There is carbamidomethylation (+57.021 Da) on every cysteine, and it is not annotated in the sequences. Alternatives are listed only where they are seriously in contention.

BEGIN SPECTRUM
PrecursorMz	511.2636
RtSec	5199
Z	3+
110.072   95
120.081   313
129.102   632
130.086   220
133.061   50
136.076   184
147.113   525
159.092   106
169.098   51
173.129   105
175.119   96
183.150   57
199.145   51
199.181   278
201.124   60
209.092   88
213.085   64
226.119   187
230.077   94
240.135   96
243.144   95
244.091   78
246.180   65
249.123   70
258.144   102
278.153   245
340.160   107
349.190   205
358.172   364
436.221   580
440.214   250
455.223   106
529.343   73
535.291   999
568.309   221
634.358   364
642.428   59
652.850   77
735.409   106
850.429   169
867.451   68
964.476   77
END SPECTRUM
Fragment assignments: y1 +K = 147.113, y2 +M = 278.153, y3 +A = 349.190, y4 +S = 436.221, y5 +V = 535.291, y6 +V = 634.358, y7 +T = 735.409, y8 +D = 850.429, y9 +N = 964.476, b2 +NK = 243.144, b3 +D = 358.172, b4 +P = 455.223, b5 +L = 568.309, y1-H2O = 129.102, y1-NH3 = 130.086, b2-NH3 = 226.119, b3-H2O = 340.160, internal TV-CO = 173.129, internal VV = 199.145, internal TV = 201.124, internal DP = 213.085, internal ND = 230.077, internal VSA-H2O = 240.135, internal VSA = 258.144, internal DPLN = 440.214
Candidates, best first:
  NKDPLNDTVVSAMK, probability 0.99
Modified residues: none
Chemical formula: C64H110N18O23S
Theoretical neutral mass: 1530.7712 Da
Precursor mass error: -1.4 ppm
Explained intensity: 77%
Bonds covered: 12 of 13
Observed mass: 1530.769 Da
Order not shown by the fragments: N1-K2

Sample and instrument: Biological source: Caenorhabditis elegans. Sample conditions: material: whole animals, neuronal proteins labelled by TurboID; genotype: pkc-1(nj3) loss of function; pan-neuronal TurboID; time: young adult; extract: streptavidin-enriched proteins, total peptides. Digestion: trypsin. Acquisition details: instrument Q Exactive HF, fragmentation HCD.